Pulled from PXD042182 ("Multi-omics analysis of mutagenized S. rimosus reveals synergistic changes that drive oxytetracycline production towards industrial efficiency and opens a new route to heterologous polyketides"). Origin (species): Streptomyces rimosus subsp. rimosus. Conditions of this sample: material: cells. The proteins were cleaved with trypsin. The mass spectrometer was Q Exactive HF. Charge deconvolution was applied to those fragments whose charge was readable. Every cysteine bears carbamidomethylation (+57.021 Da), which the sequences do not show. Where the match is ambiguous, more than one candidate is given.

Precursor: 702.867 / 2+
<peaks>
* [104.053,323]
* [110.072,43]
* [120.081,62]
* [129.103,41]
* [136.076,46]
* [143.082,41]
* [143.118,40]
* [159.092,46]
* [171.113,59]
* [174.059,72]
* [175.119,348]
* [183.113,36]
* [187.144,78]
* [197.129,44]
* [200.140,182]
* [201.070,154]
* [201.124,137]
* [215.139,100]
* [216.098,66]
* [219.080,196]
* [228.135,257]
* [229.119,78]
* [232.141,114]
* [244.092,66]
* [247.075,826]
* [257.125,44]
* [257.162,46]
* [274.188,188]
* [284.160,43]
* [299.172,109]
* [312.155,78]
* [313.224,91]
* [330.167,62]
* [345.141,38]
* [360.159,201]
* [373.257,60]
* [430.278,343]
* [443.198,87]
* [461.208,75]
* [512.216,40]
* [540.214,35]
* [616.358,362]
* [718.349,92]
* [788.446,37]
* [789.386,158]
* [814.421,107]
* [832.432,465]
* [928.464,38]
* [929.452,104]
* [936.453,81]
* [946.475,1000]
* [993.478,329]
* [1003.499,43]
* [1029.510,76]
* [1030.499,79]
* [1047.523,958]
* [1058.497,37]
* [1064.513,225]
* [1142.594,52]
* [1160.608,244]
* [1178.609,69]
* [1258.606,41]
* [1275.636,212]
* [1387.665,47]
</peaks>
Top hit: IGGLAGFASNLGDGR (prob. 0.99)
Intensity explained: 20%; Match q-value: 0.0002; Stretches of unproven order: I1-G2, S9-D13
Peak identities: [(175.119, "y1 +R"), (232.141, "y2 +G"), (718.349, "y7"), (789.386, "y8 +A"), (936.453, "y9 +F"), (993.478, "y10 +G"), (1064.513, "y11 +A"), (171.113, "b2 +IG"), (228.135, "b3 +G"), (143.118, "a2"), (200.140, "a3"), (120.081, "F immonium")]